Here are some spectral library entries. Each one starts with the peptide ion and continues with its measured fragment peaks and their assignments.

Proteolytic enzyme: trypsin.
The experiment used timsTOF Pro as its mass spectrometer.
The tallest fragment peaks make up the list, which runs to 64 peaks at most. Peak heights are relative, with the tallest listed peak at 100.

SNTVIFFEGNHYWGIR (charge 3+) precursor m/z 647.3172
* 202.084;5 (b2)
* 261.158;5 (IF internal)
* 267.108;4
* 275.132;4 (a3)
* 285.117;26 (b3-H2O)
* 286.093;6
* 330.334;4
* 334.139;6 (FEG internal)
* 338.178;6
* 340.164;5
* 345.220;8 (y3)
* 349.158;5
* 356.189;7
* 357.173;5
* 360.240;4
* 362.129;5
* 370.243;5
* 384.185;9 (b4-H2O)
* 416.214;15 (y6^2)
* 424.183;7 (FFE internal)
* 426.190;5
* 531.301;47 (y4)
* 537.263;5
* 550.268;4
* 557.257;4 (y9-H2O^2)
* 557.767;6
* 558.256;9
* 566.266;7 (y9^2)
* 566.775;8
* 597.291;5
* 603.964;4
* 609.348;4
* 612.329;4
* 622.282;5
* 626.237;5
* 631.297;5 (y10-NH3^2)
* 632.312;5
* 660.107;4
* 674.325;12
* 694.361;51 (y5)
* 704.819;6 (y11-NH3^2)
* 705.329;20 (b12^2)
* 713.336;45 (y11^2)
* 748.304;6
* 761.867;12
* 795.872;4
* 810.899;4 (y13-NH3^2)
* 818.389;4
* 819.409;6 (y13^2)
* 831.426;26 (y6)
* 895.405;5
* 898.424;4
* 911.410;5
* 914.409;4
* 945.464;13 (y7)
* 963.805;4
* 1002.483;41 (y8)
* 1008.444;4
* 1131.527;38 (y9)
* 1261.566;8 (y10-NH3)
* 1278.598;100 (y10)
* 1425.670;13 (y11)
* 1427.666;31
* 1538.743;63 (y12)
Reliability: almost certain

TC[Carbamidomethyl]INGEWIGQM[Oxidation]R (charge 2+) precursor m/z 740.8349
* 262.082;26 (b2)
* 284.159;16
* 342.199;5
* 375.167;14 (b3)
* 443.233;20 (y4-CH4SO)
* 450.209;10 (y3)
* 461.210;11
* 489.209;15 (b4)
* 507.231;100 (y4)
* 556.322;8
* 610.298;5 (y10^2)
* 620.315;54 (y5)
* 637.287;7
* 643.316;6
* 647.286;13
* 657.265;7 (b6-H2O)
* 658.246;11 (b6-NH3)
* 675.272;22 (b6)
* 676.754;7
* 687.330;7
* 694.313;6
* 701.331;9
* 708.834;9 (p-CH4SO^2)
* 725.353;11
* 730.292;9
* 731.857;5
* 732.844;6
* 742.872;8
* 743.400;15
* 789.368;10 (y6-NH3)
* 798.319;5
* 806.395;65 (y6)
* 839.393;9
* 841.411;7
* 843.347;6 (b7-H2O)
* 871.450;7
* 928.453;6 (y8-CH4SO)
* 928.465;20
* 935.433;11 (y7)
* 949.428;6
* 956.432;6
* 957.405;6 (b8-NH3)
* 973.433;10
* 974.432;11 (b8)
* 992.463;54 (y8)
* 1010.478;6
* 1042.503;53 (y9-CH4SO)
* 1089.480;6 (y9-NH3)
* 1106.500;94 (y9)
* 1106.553;6
* 1117.473;6
* 1155.584;25 (y10-CH4SO)
* 1201.548;11
* 1203.568;9
* 1219.583;45 (y10)
* 1250.560;13
* 1361.575;8
* 1419.689;13
* 1446.631;11
* 1463.635;31
* 1479.753;10
* 1483.625;11
* 1753.729;7
* 1801.819;10
Reliability: almost certain

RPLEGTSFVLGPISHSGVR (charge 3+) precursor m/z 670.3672
* 257.137;2
* 273.623;2
* 319.215;2
* 327.676;2 (b6^2)
* 340.674;2
* 354.191;3
* 366.193;2
* 371.195;2 (b7^2)
* 381.189;2 (HSGV internal)
* 404.708;4
* 418.230;2 (y8-NH3^2)
* 418.242;5 (y4)
* 421.725;2
* 427.238;4
* 445.725;2
* 456.753;4
* 480.266;2
* 496.283;5 (b4)
* 512.793;4
* 538.263;2 (y5-NH3)
* 550.256;2
* 553.302;4 (b5)
* 555.299;17 (y5)
* 561.800;2
* 574.658;3
* 624.356;2
* 625.301;4 (y6-NH3)
* 625.320;4
* 627.830;2 (b12^2)
* 630.804;2
* 642.330;42 (y6)
* 654.357;3 (b6)
* 654.489;3
* 655.358;4
* 658.687;2
* 662.829;2
* 679.882;2
* 697.387;3
* 723.376;23 (b7-H2O)
* 724.426;2
* 741.384;33 (b7)
* 755.412;24 (y7)
* 836.455;3
* 843.451;2
* 852.461;37 (y8)
* 852.635;2
* 854.447;3
* 860.456;15 (a8)
* 888.454;55 (b8)
* 889.478;2
* 889.584;2
* 909.486;100 (y9)
* 923.463;3
* 959.522;16 (a9)
* 987.519;53 (b9)
* 987.556;3
* 1022.570;53 (y10)
* 1072.608;3 (a10)
* 1073.680;3
* 1100.596;4 (b10)
* 1122.638;5
* 1157.630;13 (b11)
* 2009.083;39 (p)
* 2009.721;4
Reliability: almost certain

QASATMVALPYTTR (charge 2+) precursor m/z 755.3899
* 260.125;2 (SAT internal)
* 270.106;2 (b3-NH3)
* 287.133;3 (b3)
* 322.150;2
* 323.132;2
* 340.160;4 (b4-H2O)
* 341.143;3 (b4-NH3)
* 358.171;3 (b4)
* 414.194;2
* 424.179;16
* 441.205;6 (b5-H2O)
* 442.191;12 (b5-NH3)
* 444.190;3
* 459.219;4 (b5)
* 461.223;2
* 462.200;2
* 479.224;3
* 490.228;2
* 514.258;3
* 527.228;2
* 540.275;3 (y4)
* 543.253;3
* 545.236;2
* 554.236;2
* 555.221;14
* 561.264;6
* 572.246;10 (b6-H2O)
* 573.231;7 (b6-NH3)
* 577.292;2
* 590.258;7 (b6)
* 620.300;4 (y5-NH3)
* 637.328;92 (y5)
* 637.356;2
* 644.304;3
* 646.835;2 (y12-H2O^2)
* 654.285;2
* 656.341;2
* 661.332;2 (a7)
* 671.302;15
* 689.324;8 (b7)
* 725.326;3
* 738.877;2
* 742.340;12
* 750.411;40 (y6)
* 760.363;10 (b8)
* 821.447;90 (y7)
* 821.477;2
* 827.434;2
* 855.428;5 (b9-H2O)
* 873.446;4 (b9)
* 920.516;56 (y8)
* 1051.555;40 (y9)
* 1152.602;25 (y10)
* 1223.638;3 (y11)
* 1224.642;4 (y11 isotope)
* 1310.671;17 (y12)
* 1381.705;2 (y13)
* 1447.707;3
* 1465.750;2
* 1473.747;13
* 1491.756;100
* 1491.819;2
* 1494.761;7
* 1509.771;12 (p)
Reliability: almost certain